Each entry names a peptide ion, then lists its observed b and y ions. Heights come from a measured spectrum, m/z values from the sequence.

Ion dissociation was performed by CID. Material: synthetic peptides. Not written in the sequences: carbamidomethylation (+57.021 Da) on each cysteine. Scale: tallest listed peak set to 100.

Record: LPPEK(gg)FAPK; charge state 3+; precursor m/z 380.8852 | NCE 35
147.11[1] "y1+"
211.14[16] "b2+"
244.17[13] "y2+"
315.20[9] "y3+"
340.19[14] "b5++"
352.71[7] "y5++"
413.73[4] "b6++"
437.24[8] "b4+"
449.25[9] "b7++"
462.27[13] "y4+"
465.76[100] "y7++"
497.77[1] "b8++"
514.28[53] "y8++"
679.38[1] "b5+"

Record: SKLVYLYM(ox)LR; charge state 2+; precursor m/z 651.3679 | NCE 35
216.13[12] "b2+"
288.20[2] "y2+"
329.22[12] "b3+"
428.29[33] "b4+"
435.24[7] "y3+"
591.35[14] "b5+"
598.30[36] "y4+"
607.85[5] "y9++"
704.43[20] "b6+"
711.39[32] "y5+"
867.50[6] "b7+"
874.45[100] "y6+"
973.52[52] "y7+"
1014.53[3] "b8+"
1086.60[50] "y8+"
1127.62[3] "b9+"

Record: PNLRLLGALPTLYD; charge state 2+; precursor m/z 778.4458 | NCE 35
297.11[3] "y2+"
410.19[2] "y3+"
474.80[9] "b9++"
481.29[3] "b4+"
523.33[2] "b10++"
573.85[18] "b11++"
594.37[4] "b5+"
608.29[58] "y5+"
616.36[21] "y11++"
630.40[36] "b12++"
672.90[1] "y12++"
707.46[15] "b6+"
711.93[45] "b13++"
721.38[24] "y6+"
729.92[3] "y13++"
764.48[5] "b7+"
792.41[1] "y7+"
835.51[24] "b8+"
849.44[3] "y8+"
948.60[100] "b9+"
962.52[2] "y9+"
1045.65[1] "b10+"
1075.60[1] "y10+"
1146.70[6] "b11+"
1231.70[3] "y11+"
1259.78[6] "b12+"
1344.79[1] "y12+"

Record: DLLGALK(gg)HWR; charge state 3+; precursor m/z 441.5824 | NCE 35
229.12[12] "b2+"
342.20[3] "b3+"
427.24[2] "y5++"
462.76[2] "y6++"
491.27[53] "y7++"
547.81[100] "y8++"

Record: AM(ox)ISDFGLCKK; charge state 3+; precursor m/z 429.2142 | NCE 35
138.11[11] "y2++"
219.08[8] "b2+"
332.16[4] "b3+"
376.71[42] "y6++"
477.74[19] "y8++"
534.22[100] "b5+"
605.34[1] "y5+"
607.80[9] "y10++"

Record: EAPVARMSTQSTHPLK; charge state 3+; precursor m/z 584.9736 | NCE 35
357.25[31] "y3+"
397.21[6] "b4+"
405.73[12] "y7++"
456.25[12] "y8++"
494.31[12] "y4+"
536.27[12] "b10++"
643.34[25] "y11++"
678.86[50] "y12++"
682.39[31] "y6+"
698.84[12] "b13++"
728.39[25] "y13++"
755.39[6] "b7+"
776.92[100] "y14++"
803.90[25] "b15++"
810.45[19] "y7+"
812.44[12] "y15++"
911.49[6] "y8+"

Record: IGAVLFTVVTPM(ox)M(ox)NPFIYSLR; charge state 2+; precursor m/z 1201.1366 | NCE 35
375.24[3] "y3+"
538.30[11] "y4+"
601.37[3] "b6+"
651.38[3] "y5+"
652.31[2] "y10++"
700.84[1] "y11++"
702.42[2] "b7+"
800.90[1] "y13++"
801.49[10] "b8+"
895.50[9] "y7+"
900.56[12] "b9+"
974.49[1] "y16++"
1001.60[8] "b10+"
1009.55[4] "y8+"
1031.03[3] "y17++"
1080.57[1] "y18++"
1156.58[4] "y9+"
1303.62[1] "y10+"
1392.73[2] "b13+"
1400.67[100] "y11+"
1501.72[82] "y12+"
1506.77[4] "b14+"
1600.79[45] "y13+"
1699.85[8] "y14+"
1800.90[5] "y15+"
1863.97[6] "b17+"
1947.97[1] "y16+"

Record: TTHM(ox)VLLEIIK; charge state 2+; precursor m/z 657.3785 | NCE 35
260.20[8] "y2+"
293.64[2] "b5++"
340.16[8] "b3+"
364.75[2] "y6++"
373.28[9] "y3+"
414.28[2] "y7++"
471.24[7] "b8++"
487.20[11] "b4+"
502.32[13] "y4+"
527.78[8] "b9++"
556.33[100] "y9++"
584.33[6] "b10++"
586.27[20] "b5+"
606.85[12] "y10++"
615.41[20] "y5+"
699.35[11] "b6+"
728.49[19] "y6+"
812.43[8] "b7+"
827.56[23] "y7+"
941.48[14] "b8+"
974.60[25] "y8+"
1054.56[15] "b9+"
1111.65[7] "y9+"
1167.64[15] "b10+"

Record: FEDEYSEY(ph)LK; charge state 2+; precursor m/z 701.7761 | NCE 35
260.20[7] "y2+"
277.12[25] "b2+"
360.15[1] "y5++"
392.15[16] "b3+"
441.69[5] "y6++"
503.23[21] "y3+"
506.21[2] "y7++"
521.19[16] "b4+"
563.72[5] "y8++"
628.24[10] "y9++"
632.27[14] "y4+"
684.25[82] "b5+"
719.30[66] "y5+"
771.28[5] "b6+"
882.36[61] "y6+"
900.33[5] "b7+"
1011.41[18] "y7+"
1126.43[100] "y8+"
1143.36[5] "b8+"
1255.48[9] "y9+"
1256.44[8] "b9+"

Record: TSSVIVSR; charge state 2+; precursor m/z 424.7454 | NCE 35
175.12[5] "y1+"
189.09[34] "b2+"
237.66[3] "y4++"
262.15[17] "y2+"
276.12[5] "b3+"
330.71[8] "y6++"
361.22[44] "y3+"
374.22[2] "y7++"
375.19[20] "b4+"
474.30[86] "y4+"
488.27[19] "b5+"
573.37[23] "y5+"
587.34[8] "b6+"
660.40[100] "y6+"
674.37[3] "b7+"
747.44[2] "y7+"

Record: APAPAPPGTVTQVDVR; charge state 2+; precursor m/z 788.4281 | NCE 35
240.13[2] "b3+"
274.19[19] "y2+"
337.19[3] "b4+"
408.22[7] "b5+"
536.29[2] "y10++"
584.82[100] "y11++"
620.34[2] "y12++"
668.86[31] "y13++"
704.38[15] "y14++"
717.39[3] "y6+"
752.91[4] "y15++"
816.46[2] "y7+"
859.47[1] "b10+"
917.51[1] "y8+"
974.53[2] "y9+"
1071.58[10] "y10+"
1168.63[34] "y11+"
1239.67[3] "y12+"
1302.67[12] "b14+"
1336.72[5] "y13+"
1407.76[3] "y14+"

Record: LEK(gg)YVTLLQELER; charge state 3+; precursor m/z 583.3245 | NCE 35
175.12[4] "y1+"
209.13[1] "y3++"
243.13[12] "b2+"
304.16[23] "y2+"
324.67[2] "b4++"
337.68[13] "y5++"
374.21[4] "b5++"
394.22[26] "y6++"
417.25[34] "y3+"
424.73[7] "b6++"
450.76[17] "y7++"
481.27[35] "b7++"
485.27[10] "b3+"
501.28[24] "y8++"
537.81[75] "b8++"
546.29[65] "y4+"
550.82[19] "y9++"
601.84[26] "b9++"
632.35[3] "y10++"
648.34[5] "b4+"
666.36[45] "b10++"
674.35[100] "y5+"
722.91[49] "b11++"
747.40[29] "b5+"
753.42[38] "y11++"
787.43[41] "y6+"
817.94[10] "y12++"
848.45[12] "b6+"
900.51[4] "y7+"
961.54[19] "b7+"
1001.56[4] "y8+"
1074.62[8] "b8+"

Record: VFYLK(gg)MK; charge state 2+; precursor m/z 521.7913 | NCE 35
247.14[29] "b2+"
278.15[6] "y2+"
398.72[9] "y5++"
410.21[16] "b3+"
448.74[2] "b6++"
472.26[8] "y6++"
633.38[26] "y4+"
765.43[8] "b5+"
796.44[100] "y5+"
896.47[8] "b6+"
943.51[5] "y6+"